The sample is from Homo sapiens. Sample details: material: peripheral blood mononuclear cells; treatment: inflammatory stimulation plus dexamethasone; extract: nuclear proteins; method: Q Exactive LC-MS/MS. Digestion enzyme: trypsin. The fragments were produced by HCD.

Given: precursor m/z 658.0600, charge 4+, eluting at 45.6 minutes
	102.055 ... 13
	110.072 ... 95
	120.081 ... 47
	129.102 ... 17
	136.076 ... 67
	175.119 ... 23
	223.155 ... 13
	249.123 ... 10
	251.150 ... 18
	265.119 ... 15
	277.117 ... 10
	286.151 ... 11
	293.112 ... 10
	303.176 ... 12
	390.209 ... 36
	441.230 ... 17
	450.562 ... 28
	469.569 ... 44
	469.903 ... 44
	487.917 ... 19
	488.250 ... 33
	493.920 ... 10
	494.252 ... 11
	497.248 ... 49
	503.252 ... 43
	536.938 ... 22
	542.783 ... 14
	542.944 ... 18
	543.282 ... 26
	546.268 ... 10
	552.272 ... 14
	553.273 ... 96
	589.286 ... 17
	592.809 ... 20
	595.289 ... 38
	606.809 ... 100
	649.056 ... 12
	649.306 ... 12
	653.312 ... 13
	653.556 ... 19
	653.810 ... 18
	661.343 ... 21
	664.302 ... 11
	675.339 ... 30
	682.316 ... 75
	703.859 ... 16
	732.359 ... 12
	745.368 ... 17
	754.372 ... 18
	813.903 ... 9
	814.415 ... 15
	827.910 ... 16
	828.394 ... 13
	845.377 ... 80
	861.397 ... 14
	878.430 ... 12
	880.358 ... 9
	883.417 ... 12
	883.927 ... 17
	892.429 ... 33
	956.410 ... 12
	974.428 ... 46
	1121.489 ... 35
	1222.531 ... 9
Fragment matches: 102.055 [a1], 110.072 [imm H], 120.081 [imm F], 136.076 [imm Y], 175.119 [y1], 249.123 [internal-TF], 265.119 [internal-EY-CO], 277.117 [internal-FE], 286.151 [b2], 293.112 [internal-EY], 303.176 [y2], 390.209 [y3], 450.562 [b11^3], 469.569 [b12^3], 469.903 [b12^3 iso1], 503.252 [b13^3], 542.783 [b9^2], 543.282 [b9^2 iso1], 552.272 [b14^3], 553.273 [y4], 595.289 [b15^3], 606.809 [b10^2], 653.312 [precursor-H2O^4], 653.556 [precursor-NH3^4], 653.810 [precursor-NH3^4 iso1], 664.302 [y5-H2O], 675.339 [b11^2], 682.316 [y5], 745.368 [b13-H2O^2], 754.372 [b13^2], 827.910 [b14^2], 845.377 [y6], 883.417 [b15-H2O^2], 883.927 [b15-H2O^2 iso1], 892.429 [b15^2], 956.410 [y7-H2O], 974.428 [y7], 1121.489 [y8], 1222.531 [y9]
Possible sequences:
1) ERETPPRFAQHGTFEYEYSQR isolated at M+1 [0.90]
Elemental formula: C116H166N34O37 | Share of listed intensity explained: 75% | Source protein: Splicing factor, proline- and glutamine-rich (SFPQ, P23246) | Taxon: Homo sapiens | Observed mass: 2628.211 Da (M+1 peak) | Order not shown by the fragments: E1-R2, E3-A9